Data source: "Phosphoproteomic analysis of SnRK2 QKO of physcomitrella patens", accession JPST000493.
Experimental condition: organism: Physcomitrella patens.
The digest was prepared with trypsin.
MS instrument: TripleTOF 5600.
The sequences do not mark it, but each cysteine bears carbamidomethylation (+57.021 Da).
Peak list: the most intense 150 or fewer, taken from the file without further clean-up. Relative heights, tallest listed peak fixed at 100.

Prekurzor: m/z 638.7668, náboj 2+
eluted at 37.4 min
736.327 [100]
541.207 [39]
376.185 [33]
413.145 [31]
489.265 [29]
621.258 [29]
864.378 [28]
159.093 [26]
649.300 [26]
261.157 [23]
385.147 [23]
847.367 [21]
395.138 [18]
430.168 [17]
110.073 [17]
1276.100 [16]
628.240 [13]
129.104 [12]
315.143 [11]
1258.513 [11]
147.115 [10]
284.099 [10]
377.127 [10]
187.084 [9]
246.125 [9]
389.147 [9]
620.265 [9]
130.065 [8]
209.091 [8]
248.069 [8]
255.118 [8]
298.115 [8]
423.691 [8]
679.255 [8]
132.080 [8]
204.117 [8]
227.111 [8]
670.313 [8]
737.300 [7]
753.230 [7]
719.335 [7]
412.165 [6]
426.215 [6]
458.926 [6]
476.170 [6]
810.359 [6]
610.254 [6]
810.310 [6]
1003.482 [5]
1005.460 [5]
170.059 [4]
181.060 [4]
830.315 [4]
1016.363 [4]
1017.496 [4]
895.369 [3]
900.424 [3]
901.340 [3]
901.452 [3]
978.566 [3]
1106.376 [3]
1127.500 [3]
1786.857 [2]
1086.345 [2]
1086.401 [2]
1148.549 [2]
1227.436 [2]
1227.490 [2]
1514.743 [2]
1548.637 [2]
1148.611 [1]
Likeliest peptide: (-17.03)-QDWQSCLDNK
Match confidence: very high
Mods: cyclisation to pyroglutamate on the N-terminus
Elemental formula: C53H77N15O20S
Monoisotopic mass: 1275.5190 Da
Error: +0.0 ppm
Bond coverage: 7 of 9
Fragment ions:
  736.33 y6
  541.21 b4
  376.19 y3
  413.15 b3
  489.27 y4
  864.38 y7
  159.09 W immonium
  649.30 y5
  261.16 y2
  385.15 a3
  847.37 y7-NH3
  395.14 b3-H2O
  628.24 b5
  129.10 y1-H2O
  147.12 y1
  389.15 int. CLD
  248.07 int. SC
  423.69 y7-H2O²⁺
  1016.36 b8
  901.34 b7